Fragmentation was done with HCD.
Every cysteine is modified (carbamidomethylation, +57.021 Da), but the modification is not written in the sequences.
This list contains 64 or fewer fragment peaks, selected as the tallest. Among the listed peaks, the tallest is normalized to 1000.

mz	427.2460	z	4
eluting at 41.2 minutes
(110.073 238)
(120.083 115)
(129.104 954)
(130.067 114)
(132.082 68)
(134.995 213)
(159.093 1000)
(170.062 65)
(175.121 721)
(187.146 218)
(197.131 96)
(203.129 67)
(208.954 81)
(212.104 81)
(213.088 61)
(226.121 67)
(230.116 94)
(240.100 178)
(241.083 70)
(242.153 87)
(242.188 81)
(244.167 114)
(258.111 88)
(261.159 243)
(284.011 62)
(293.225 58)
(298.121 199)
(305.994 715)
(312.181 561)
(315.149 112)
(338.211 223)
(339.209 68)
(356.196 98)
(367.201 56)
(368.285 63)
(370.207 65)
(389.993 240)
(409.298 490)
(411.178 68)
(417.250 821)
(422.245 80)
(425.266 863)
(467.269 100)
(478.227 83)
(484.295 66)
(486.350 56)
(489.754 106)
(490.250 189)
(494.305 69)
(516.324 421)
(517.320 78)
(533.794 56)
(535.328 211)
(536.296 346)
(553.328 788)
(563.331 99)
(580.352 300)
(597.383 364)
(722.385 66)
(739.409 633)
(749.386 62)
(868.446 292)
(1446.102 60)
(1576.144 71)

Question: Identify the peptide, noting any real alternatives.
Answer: LKLNQLQEWQLHR
Est. probability: 99%

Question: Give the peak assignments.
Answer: Imm-W 159.093 | y3 425.266 | y4 553.328 | y1 175.121 | y5 739.409 | y2 312.181 | b5 597.383 | y4-NH3 536.296 | b5-NH3 580.352 | y6 868.446 | Imm-H 110.073 | y7-NH3++ 490.250 | int(QE-H2O) 240.100 | int(WQ) 315.149 | y7-H2O++ 489.754 | int(LNQ) 356.196 | int(QE-CO) 230.116 | int(QE) 258.111 | int(QL) 242.153 | b2 242.188 | int(KLNQ) 484.295 | y5-NH3 722.385 | y5++ 370.207

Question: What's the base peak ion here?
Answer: That peak, m/z 159.093, is Imm-W: the immonium ion of tryptophan.

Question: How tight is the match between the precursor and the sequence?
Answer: From the calculated m/z, 427.2429, an error of +7.3 ppm follows.

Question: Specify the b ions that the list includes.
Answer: b2 and b5.

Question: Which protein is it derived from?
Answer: Leucine-rich repeat-containing protein 39 (LRRC39, Q96DD0), residues 80 to 92.